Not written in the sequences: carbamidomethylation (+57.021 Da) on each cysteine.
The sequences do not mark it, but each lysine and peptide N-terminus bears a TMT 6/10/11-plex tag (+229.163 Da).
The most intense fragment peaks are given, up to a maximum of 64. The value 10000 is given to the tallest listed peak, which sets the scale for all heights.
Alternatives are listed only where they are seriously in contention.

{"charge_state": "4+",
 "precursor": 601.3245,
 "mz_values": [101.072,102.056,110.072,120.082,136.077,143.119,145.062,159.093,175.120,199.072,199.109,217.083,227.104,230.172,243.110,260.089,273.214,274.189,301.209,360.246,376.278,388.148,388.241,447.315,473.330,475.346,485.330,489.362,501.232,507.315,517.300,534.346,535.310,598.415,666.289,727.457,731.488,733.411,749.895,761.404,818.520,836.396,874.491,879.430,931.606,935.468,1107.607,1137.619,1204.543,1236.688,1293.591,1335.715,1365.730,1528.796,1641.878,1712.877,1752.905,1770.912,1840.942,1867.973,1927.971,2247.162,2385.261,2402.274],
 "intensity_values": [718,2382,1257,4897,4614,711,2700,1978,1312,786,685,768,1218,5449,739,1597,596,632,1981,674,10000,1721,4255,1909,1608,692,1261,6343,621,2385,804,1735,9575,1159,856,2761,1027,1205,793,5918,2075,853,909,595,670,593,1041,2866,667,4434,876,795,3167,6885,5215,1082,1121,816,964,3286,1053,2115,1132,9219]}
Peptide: ASFPEIYEVPLLGGQSAK, carrying a potassium ion in place of a proton (+37.956 Da) at an undetermined site
Confidence: 90%
Protein's organism: Cupriavidus necator | Measured neutral mass: 2401.269 Da
What each peak is: 101.07 = imm(Q), 102.06 = imm(E), 120.08 = imm(F), 136.08 = imm(Y), 199.11 = internal PE-CO, 227.10 = internal PE, 230.17 = cleaved tag, 243.11 = internal GGQ, 273.21 = a1, 301.21 = b1, 360.25 = a2, 376.28 = y1, 388.24 = b2, 447.32 = y2, 507.32 = a3, 517.30 = b3-H2O, 534.35 = y3, 535.31 = b3, 733.41 = a5, 761.40 = b5, 874.49 = b6, 1204.54 = b8, 1365.73 = y11, 1528.80 = y12, 1641.88 = y13, 1752.91 = y14-H2O, 1770.91 = y14, 1867.97 = y15, 2402.27 = prec

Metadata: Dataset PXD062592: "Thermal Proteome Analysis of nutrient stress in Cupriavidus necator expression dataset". organism=Cupriavidus necator H16. Conditions of this sample: strain: H16; material: cells. Protease for the digest: trypsin. Mass spectrometer: Q Exactive. Multiply charged fragments may be listed at their singly charged m/z, since the data were charge-deconvoluted.